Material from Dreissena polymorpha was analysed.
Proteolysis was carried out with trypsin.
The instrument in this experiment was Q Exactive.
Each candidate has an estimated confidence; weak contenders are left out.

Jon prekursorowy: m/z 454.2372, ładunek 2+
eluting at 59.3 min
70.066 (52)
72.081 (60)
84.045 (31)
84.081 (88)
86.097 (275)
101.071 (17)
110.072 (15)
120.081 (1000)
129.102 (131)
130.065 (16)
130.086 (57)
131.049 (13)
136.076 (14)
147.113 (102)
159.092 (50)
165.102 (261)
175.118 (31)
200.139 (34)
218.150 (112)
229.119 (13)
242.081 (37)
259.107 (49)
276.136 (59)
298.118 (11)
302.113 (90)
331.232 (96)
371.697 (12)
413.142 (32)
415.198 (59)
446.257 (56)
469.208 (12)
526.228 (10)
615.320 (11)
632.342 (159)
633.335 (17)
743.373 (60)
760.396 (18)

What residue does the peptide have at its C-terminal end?
Lysine, written K.

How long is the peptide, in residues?
Its length is 7 residues.

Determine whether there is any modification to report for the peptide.
No, none to report.

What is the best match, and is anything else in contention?
1. FQWDLAK (high)

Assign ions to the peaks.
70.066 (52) ?
72.081 (60) ?
84.045 (31) imm(Q-NH3)
84.081 (88) imm(K-NH3)
86.097 (275) imm(L/I)
101.071 (17) imm(Q)
110.072 (15) ?
120.081 (1000) imm(F)
129.102 (131) y1-H2O
130.065 (16) ?
130.086 (57) y1-NH3
131.049 (13) ?
136.076 (14) ?
147.113 (102) y1
159.092 (50) imm(W)
165.102 (261) ?
175.118 (31) ?
200.139 (34) y2-H2O
218.150 (112) y2
229.119 (13) DL internal
242.081 (37) ?
259.107 (49) b2-NH3
276.136 (59) b2
298.118 (11) ?
302.113 (90) WD internal
331.232 (96) y3
371.697 (12) y6-H2O^2
413.142 (32) ?
415.198 (59) WDL internal
446.257 (56) y4
469.208 (12) ?
526.228 (10) ?
615.320 (11) y5-NH3
632.342 (159) y5
633.335 (17) ?
743.373 (60) y6-NH3
760.396 (18) y6